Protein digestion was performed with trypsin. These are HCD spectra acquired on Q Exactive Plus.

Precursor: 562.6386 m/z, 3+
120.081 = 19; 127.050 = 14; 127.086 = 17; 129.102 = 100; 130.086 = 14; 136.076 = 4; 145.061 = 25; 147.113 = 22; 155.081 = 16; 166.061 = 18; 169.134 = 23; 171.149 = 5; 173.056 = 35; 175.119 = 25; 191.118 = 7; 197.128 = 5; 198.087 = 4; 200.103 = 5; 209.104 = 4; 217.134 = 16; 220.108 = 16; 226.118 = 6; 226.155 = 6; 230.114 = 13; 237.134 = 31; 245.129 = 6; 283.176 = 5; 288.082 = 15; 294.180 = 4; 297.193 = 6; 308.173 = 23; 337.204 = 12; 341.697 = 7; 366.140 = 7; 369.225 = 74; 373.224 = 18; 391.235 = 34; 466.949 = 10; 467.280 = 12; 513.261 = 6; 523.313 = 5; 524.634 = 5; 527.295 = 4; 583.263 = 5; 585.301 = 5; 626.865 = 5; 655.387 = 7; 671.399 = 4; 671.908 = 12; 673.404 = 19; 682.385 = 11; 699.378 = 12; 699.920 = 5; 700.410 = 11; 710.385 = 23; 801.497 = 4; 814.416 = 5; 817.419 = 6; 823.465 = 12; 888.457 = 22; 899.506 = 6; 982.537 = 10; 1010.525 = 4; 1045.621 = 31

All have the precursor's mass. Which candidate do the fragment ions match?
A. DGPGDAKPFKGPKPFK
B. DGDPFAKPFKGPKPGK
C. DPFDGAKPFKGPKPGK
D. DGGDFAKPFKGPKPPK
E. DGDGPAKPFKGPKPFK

DGDGPAKPFKGPKPFK, candidate E. The number of matched b and y ions is 9 for A, 4 for B, 1 for C, 3 for D and 12 for E.

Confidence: 0.99
Assigned peaks: 147.113: y1 +K; 294.180: y2 +F; 391.235: y3 +P; 673.404: y6 +GPK; 337.204: y6++; 801.497: y7 +K; 1045.621: y9 +PF; 523.313: y9++; 671.399: y12++ +PAK; 699.920: y13++ +G; 466.949: y13+++; 173.056: b2 +DG; 288.082: b3 +D; 129.102: y1-H2O; 130.086: y1-NH3; 373.224: y3-H2O; 145.061: a2; 226.118: internal GPA; 283.176: internal KGP; 297.193: internal PAK; 527.295: internal PFKGP; 120.081: immonium F; 467.280: y13+++ iso1